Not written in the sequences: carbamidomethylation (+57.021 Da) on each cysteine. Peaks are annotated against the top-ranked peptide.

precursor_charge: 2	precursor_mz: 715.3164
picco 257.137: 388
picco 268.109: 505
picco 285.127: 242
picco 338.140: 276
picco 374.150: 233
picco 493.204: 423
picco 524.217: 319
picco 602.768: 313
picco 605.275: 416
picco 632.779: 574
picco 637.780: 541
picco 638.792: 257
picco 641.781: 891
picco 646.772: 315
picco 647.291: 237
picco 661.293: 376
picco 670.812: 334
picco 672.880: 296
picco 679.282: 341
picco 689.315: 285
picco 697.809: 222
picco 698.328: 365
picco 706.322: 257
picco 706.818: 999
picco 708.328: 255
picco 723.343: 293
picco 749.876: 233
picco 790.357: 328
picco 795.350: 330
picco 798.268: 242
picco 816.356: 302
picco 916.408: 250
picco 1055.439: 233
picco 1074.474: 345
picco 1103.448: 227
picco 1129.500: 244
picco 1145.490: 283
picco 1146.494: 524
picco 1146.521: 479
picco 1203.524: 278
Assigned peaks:
257.137,a2
285.127,b2
338.140,y3-H2O
493.204,y4
524.217,internal WHEA
632.779,y10-H2O++
637.780,b10++
641.781,y10++
679.282,y5
706.322,prec-H2O++
706.818,prec-NH3++
816.356,y6
1074.474,b8
1145.490,y9
1203.524,b9
Match: FHTEVHWHEAH (prob. 99%)
PTMs: none; Calculated mass: 1428.6323 Da; Precursor mass error: -9.8 ppm; Cleavages seen: 8 of 10; Specificity: one end was not made by the enzyme; Order taken from the database: T3-V5

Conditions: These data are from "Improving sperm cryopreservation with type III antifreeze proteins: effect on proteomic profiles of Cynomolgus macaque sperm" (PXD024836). The enzyme used for digestion was trypsin. The mass spectrometer was timsTOF Pro.